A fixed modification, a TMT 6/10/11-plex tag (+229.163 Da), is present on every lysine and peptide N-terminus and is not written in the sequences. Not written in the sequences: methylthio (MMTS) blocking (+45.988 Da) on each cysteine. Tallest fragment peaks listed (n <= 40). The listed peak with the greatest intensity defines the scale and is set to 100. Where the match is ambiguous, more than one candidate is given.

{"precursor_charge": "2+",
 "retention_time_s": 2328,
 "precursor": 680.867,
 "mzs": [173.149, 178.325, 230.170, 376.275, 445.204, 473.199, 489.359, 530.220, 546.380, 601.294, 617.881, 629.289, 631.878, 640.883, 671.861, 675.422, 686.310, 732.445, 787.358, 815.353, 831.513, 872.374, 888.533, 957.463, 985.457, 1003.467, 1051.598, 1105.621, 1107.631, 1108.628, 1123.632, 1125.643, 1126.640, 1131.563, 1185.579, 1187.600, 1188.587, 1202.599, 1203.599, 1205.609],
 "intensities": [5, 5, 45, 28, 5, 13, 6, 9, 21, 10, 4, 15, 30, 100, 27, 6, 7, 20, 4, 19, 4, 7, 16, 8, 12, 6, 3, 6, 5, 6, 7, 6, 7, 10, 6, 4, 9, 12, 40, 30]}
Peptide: Y[+79.9663]GVGEGLK
Conf.: 99%
Modified residues: phosphorylation on Y1
Elemental formula: C53[13C]8H100N11[15N]2O19P
From protein: Titin (Ttn, A2ASS6)
Organism: Mus musculus
Residues the ladder does not order: none
Marked peaks: tag ion at 230.170 | y1 at 376.275 | a1 at 445.204 | b1 at 473.199 | y2 at 489.359 | b2 at 530.220 | y3 at 546.380 | a3 at 601.294 | b3 at 629.289 | precursor-98(2+) at 631.878 | precursor-18(2+) at 671.861 | y4 at 675.422 | b4 at 686.310 | y5 at 732.445 | a5 at 787.358 | b5 at 815.353 | y6 at 831.513 | b6 at 872.374 | y7 at 888.533 | a7 at 957.463 | b7 at 985.457

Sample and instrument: Species of origin: Mus musculus. Sample details: strain: C57BL/6J; material: quadriceps muscle; extract: TiO2 phosphopeptide enrichment (acetyl-lysine flow-through); sex: female; mixed groups: young, aged, aged + Corylin, pooled reference. Protease: trypsin. Mass spectrometer: Orbitrap Fusion Lumos.